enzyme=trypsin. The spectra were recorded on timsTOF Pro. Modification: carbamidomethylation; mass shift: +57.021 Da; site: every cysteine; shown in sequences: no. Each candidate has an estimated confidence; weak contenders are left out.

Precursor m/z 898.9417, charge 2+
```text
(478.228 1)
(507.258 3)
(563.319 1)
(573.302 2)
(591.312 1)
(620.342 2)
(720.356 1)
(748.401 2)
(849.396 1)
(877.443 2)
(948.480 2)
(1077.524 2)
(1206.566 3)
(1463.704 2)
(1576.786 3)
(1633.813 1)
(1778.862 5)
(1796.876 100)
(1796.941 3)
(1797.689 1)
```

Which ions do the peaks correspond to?
y4	507.258
y5 +L	620.342
y6 +Q	748.401
y7 +E	877.443
y8 +A	948.480
y9 +E	1077.524
y10 +E	1206.566
y13 +GSI	1463.704
y14 +I	1576.786
y15 +G	1633.813
b5	478.228
b6 +I	591.312
b7 +E	720.356
b8 +E	849.396
b6-H2O	573.302
a6	563.319
p	1796.876

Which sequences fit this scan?
1) YGIGSIEEAEQLCLSK [0.99]